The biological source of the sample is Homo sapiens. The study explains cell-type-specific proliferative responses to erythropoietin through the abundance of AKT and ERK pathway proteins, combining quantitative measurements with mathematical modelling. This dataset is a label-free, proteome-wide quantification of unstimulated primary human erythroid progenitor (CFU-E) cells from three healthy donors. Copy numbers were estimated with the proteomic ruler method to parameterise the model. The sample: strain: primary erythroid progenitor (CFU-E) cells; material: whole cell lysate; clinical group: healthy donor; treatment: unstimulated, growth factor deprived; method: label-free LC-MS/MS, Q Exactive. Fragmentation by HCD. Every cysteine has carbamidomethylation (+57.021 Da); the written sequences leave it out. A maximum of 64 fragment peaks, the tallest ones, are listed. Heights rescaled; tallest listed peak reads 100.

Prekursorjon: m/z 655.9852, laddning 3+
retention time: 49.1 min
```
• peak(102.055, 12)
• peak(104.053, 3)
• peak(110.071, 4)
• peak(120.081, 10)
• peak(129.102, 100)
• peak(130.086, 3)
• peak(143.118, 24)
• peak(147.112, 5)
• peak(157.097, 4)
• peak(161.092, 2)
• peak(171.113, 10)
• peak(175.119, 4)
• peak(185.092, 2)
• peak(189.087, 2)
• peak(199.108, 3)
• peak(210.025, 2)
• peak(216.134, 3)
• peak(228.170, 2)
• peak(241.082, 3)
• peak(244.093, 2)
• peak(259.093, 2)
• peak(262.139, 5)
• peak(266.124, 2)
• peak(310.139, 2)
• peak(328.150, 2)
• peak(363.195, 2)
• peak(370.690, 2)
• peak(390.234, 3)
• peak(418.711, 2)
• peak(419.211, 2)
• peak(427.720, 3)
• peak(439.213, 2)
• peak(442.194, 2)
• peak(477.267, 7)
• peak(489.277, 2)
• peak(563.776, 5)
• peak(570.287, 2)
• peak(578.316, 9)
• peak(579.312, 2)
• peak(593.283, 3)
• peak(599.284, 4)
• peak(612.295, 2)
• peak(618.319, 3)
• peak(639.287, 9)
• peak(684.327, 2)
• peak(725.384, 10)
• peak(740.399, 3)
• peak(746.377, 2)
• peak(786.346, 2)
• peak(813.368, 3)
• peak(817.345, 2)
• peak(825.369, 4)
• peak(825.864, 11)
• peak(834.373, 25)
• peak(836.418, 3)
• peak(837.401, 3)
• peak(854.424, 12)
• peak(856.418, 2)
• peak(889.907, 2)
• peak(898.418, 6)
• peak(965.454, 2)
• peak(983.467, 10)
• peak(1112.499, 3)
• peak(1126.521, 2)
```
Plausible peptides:
  AVKPTENNEEEFTSKDK: 99%
Modifications: none | Molecular formula: C83H132N22O33 | Calculated mass: 1964.9327 Da | Precursor error: +0.5 ppm | Share of listed intensity explained: 82% | Source protein: Eukaryotic translation initiation factor 5B (EIF5B, O60841) | Species: Homo sapiens
Matched peaks: 147.112 y1; 262.139 y2; 390.234 y3; 477.267 y4; 578.316 y5; 725.384 y6; 363.195 y6 2+; 1112.499 y9; 834.373 y14 2+; 898.418 y15 2+; 599.284 y15 3+; 171.113 b2; 740.399 b7; 854.424 b8; 427.720 b8 2+; 983.467 b9; 129.102 y1-H2O; 130.086 y1-NH3; 825.369 y14-H2O 2+; 825.864 y14-NH3 2+; 889.907 y15-NH3 2+; 836.418 b8-H2O; 837.401 b8-NH3; 418.711 b8-H2O 2+; 419.211 b8-NH3 2+; 965.454 b9-H2O; 143.118 a2; 161.092 internal-TS-CO; 189.087 internal-TS; 199.108 internal-PT; 216.134 internal-SK; 228.170 internal-VK; 241.082 internal-EE-H2O; 244.093 internal-EN; 259.093 internal-EE; 310.139 internal-PTE-H2O; 328.150 internal-PTE; 442.194 internal-PTEN; 102.055 imm. E; 120.081 imm. F